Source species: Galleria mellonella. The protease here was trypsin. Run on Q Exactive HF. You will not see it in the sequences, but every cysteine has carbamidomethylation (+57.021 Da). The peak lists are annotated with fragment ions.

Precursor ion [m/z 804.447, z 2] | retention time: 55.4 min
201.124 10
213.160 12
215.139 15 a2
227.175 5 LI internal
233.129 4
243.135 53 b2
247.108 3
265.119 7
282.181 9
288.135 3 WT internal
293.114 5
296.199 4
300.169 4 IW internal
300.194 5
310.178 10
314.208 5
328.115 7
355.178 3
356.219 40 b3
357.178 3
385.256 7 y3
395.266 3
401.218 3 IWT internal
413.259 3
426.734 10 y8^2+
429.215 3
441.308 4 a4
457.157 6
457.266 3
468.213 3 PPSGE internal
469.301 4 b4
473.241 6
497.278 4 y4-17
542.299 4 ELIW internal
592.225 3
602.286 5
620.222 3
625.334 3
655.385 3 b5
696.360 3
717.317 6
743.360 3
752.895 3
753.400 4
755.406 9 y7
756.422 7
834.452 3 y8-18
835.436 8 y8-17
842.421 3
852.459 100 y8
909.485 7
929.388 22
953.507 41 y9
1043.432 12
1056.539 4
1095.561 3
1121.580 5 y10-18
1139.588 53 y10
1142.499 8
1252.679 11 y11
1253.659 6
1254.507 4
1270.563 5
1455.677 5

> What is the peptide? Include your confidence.
LELIWTPPSGEPIR (99%)

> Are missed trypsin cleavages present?
Count: 0.

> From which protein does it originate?
Isocitrate dehydrogenase [NADP] (LOC113517270, A0A6J1WXJ4), residues 151 to 164; number of other genes with the same peptide: 1.

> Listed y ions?
y3, y7, y8, y9, y10 and y11.

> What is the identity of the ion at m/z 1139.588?
m/z: 1139.588 | Ion: y10 | Description: the last 10 residues (WTPPSGEPIR), charge 1+